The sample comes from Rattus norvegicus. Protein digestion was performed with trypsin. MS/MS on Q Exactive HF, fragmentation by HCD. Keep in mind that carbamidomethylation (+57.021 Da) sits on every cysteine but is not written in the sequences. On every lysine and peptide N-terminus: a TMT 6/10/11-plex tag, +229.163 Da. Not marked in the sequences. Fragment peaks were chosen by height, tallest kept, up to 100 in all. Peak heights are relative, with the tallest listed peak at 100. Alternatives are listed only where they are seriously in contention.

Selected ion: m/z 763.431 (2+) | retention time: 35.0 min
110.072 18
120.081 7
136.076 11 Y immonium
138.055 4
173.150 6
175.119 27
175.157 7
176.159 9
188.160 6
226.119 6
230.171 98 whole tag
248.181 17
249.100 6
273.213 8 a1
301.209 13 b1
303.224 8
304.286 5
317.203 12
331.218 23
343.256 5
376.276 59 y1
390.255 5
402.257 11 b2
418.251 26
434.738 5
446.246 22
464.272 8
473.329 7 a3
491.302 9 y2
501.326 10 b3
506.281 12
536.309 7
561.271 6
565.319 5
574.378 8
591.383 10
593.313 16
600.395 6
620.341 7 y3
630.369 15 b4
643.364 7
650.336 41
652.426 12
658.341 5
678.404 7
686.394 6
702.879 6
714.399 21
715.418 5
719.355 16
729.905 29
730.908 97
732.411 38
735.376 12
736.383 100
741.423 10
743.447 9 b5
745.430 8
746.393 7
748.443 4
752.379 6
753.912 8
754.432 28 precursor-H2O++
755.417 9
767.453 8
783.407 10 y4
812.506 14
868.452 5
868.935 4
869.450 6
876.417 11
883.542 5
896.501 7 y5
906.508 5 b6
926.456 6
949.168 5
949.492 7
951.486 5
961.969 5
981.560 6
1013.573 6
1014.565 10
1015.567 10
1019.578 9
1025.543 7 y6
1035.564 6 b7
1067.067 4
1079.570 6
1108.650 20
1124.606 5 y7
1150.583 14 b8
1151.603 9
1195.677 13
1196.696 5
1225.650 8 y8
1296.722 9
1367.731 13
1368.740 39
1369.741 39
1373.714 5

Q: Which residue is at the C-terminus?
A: It is lysine (K).

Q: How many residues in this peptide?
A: Length: 9 residues.

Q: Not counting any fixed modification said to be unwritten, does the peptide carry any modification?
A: No modifications to list.

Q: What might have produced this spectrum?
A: ATVELYEDK
Conf.: very high, 99%

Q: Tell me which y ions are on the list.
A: y1, y2, y3, y4, y5, y6, y7 and y8.